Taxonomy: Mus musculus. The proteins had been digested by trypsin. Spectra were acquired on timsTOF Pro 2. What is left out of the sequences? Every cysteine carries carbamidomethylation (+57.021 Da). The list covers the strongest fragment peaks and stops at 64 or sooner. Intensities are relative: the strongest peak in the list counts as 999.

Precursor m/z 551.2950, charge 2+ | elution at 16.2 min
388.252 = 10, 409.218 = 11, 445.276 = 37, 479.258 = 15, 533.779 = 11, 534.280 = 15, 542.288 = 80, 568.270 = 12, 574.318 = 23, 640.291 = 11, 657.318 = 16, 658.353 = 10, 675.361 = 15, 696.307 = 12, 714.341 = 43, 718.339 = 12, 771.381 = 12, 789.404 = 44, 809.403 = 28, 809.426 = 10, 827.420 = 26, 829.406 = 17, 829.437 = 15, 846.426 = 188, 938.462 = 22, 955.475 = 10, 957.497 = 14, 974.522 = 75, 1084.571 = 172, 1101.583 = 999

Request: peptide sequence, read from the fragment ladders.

Charge 2+ and m/z 551.2950 put the neutral mass of the precursor at 1100.575 Da.

y fragments, read from the C-terminus, starting with one water and one proton (19.018):
y(n) 388.252: +369.234 = unidentified residues
y(n) 445.276: +57.024 = G
y(n) 574.318: +129.042 = E
y(n) 675.361: +101.043 = T
y(n) 789.404: +114.043 = N
y(n) 846.426: +57.022 = G
y(n) 974.522: +128.096 = K
Whole peptide (MH+) minus the last y ion: 127.06 = V with the terminal +27.99

b ladder, read from the N-terminal end, beginning with a proton (1.007):
b(n) 657.318: +656.311 = unidentified residues
b(n) 714.341: +57.023 = G
b(n) 827.420: +113.079 = L/I
b(n) 955.475: +128.055 = Q
Gap from the last b ion to MH+ - H2O: 128.10 = K

We match the spectrum to (+27.99)-VKGNTEGLQK, calculated mass 1100.583 Da. Telling L from I takes more than these masses.

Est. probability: 90%
Ion assignments:
y(3) 388.252
y(4) 445.276
y(5) 574.318
y(6) 675.361
y(7) 789.404
y(8) 846.426
y(9) 974.522
b(6) 657.318
b(7) 714.341
b(8) 827.420
b(9) 955.475
y(7)-H2O 771.381
y(8)-NH3 829.406
y(9)-NH3 957.497
y(9)-NH3^2 479.258
b(4)-H2O 409.218
b(6)-NH3 640.291
b(8)-H2O 809.403
b(9)-NH3 938.462
precursor-H2O^2 542.288
precursor 1101.583